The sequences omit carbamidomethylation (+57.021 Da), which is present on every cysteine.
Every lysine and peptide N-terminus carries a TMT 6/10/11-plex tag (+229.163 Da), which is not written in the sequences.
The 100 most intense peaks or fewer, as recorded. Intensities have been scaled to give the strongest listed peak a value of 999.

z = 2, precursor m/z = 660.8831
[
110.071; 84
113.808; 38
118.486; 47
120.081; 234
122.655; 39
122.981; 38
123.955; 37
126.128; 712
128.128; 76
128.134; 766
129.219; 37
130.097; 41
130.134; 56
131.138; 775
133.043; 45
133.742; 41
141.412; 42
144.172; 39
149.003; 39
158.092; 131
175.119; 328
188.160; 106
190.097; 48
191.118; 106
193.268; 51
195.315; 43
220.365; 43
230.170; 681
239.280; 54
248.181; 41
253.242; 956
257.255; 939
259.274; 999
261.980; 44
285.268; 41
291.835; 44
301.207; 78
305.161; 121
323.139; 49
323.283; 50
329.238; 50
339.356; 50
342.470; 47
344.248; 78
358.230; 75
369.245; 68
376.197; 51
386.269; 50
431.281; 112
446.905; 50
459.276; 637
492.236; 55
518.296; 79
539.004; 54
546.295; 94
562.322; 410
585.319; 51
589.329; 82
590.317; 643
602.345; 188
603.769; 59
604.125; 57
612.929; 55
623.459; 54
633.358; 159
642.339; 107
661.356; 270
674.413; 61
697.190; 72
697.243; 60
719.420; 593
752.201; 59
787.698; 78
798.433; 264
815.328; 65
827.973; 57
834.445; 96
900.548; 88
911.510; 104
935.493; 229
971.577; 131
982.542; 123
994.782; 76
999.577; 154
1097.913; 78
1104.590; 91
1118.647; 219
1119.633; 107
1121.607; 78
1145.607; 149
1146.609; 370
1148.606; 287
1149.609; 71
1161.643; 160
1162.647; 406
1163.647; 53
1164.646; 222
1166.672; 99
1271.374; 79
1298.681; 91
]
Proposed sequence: RTDGVGLAFR
Match probability: 0.98
Molecular formula: C55[13C]4H98N17[15N]O16
Precursor error: +0.3 ppm
Bonds covered: 5 of 9
From protein: EF-hand domain-containing protein (MGAL_10B047810, A0A8B6FSS3)
Location: 127-136
Species: Mytilus galloprovincialis
Observed mass: 1319.752 Da
Labelled peaks: 120.081 -> immonium F | 126.128 -> tag reporter | 128.128 -> tag reporter | 128.134 -> tag reporter | 130.134 -> tag reporter | 131.138 -> tag reporter | 158.092 -> y1-NH3 | 175.119 -> y1 | 230.170 -> cleaved tag | 305.161 -> y2-NH3 | 376.197 -> y3-NH3 | 386.269 -> b1 | 585.319 -> b3-NH3 | 602.345 -> b3 | 642.339 -> b4-NH3 | 719.420 -> y7 | 798.433 -> b6-NH3 | 834.445 -> y8 | 911.510 -> b7-NH3 | 935.493 -> y9 | 971.577 -> a8 | 982.542 -> b8-NH3 | 999.577 -> b8

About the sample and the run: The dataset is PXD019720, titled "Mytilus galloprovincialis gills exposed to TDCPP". This sample is of Mytilus galloprovincialis origin. Digestion enzyme: trypsin. Data were collected on LTQ Orbitrap Elite.